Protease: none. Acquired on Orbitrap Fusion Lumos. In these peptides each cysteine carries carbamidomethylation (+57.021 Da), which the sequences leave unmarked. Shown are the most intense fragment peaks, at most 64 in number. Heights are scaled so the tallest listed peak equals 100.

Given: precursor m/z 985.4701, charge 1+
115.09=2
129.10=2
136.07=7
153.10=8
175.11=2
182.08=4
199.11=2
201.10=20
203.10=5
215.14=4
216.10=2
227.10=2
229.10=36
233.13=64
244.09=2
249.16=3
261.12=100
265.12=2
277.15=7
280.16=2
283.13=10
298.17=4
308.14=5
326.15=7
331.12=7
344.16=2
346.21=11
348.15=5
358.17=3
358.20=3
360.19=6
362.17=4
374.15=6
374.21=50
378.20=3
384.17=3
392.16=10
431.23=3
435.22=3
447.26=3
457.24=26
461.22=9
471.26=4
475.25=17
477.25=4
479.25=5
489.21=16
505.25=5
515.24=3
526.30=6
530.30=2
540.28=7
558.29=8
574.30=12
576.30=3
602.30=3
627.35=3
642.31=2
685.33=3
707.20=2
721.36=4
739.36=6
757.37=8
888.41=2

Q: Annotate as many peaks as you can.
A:
| m/z | ion |
|---|---|
| 136.07 | imm. Y |
| 182.08 | y1 |
| 201.10 | a2 |
| 229.10 | b2 |
| 265.12 | y2-H2O |
| 283.13 | y2 |
| 326.15 | b3 |
| 360.19 | int. YLT-H2O |
| 374.21 | int. PYL |
| 378.20 | int. YLT |
| 384.17 | y3 |
| 392.16 | int. MPY |
| 461.22 | a4 |
| 475.25 | int. PYLT |
| 479.25 | y4-H2O |
| 489.21 | b4 |
| 505.25 | int. MPYL |
| 574.30 | a5 |
| 576.30 | int. PYLTT |
| 602.30 | b5 |
| 642.31 | y5-H2O |
| 685.33 | b6-H2O |
| 739.36 | y6-H2O |
| 757.37 | y6 |
| 888.41 | y7 |

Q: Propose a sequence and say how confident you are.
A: PMPYLTTY (99%)

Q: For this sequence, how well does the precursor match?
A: Theoretical m/z 985.4699; mass error +0.2 ppm.